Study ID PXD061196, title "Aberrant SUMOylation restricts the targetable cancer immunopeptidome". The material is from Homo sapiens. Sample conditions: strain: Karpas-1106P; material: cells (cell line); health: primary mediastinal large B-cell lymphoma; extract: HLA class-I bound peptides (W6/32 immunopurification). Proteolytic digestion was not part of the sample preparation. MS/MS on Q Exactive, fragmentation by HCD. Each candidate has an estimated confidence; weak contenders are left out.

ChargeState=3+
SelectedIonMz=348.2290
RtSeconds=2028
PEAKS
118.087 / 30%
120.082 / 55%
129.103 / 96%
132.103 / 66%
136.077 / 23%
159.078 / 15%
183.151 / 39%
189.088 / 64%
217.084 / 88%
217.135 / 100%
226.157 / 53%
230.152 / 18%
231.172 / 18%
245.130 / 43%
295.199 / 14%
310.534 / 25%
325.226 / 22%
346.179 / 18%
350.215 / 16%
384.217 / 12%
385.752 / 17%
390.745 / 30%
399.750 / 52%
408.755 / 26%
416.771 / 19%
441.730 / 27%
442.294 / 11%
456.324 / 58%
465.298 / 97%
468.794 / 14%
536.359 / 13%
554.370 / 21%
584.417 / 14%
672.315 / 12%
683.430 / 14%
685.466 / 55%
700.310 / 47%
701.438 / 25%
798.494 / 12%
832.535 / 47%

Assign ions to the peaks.
132.103 -> y1 +I; 231.172 -> y2 +V; 456.324 -> y4 +PK; 584.417 -> y5 +K; 685.466 -> y6 +T; 832.535 -> y7 +F; 416.771 -> y7(2+); 465.298 -> y8(2+) +P; 310.534 -> y8(3+); 183.151 -> a2; 325.226 -> internal PKV; 346.179 -> internal PFT; 120.082 -> imm F

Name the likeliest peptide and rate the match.
LPFTKPKVI (0.99)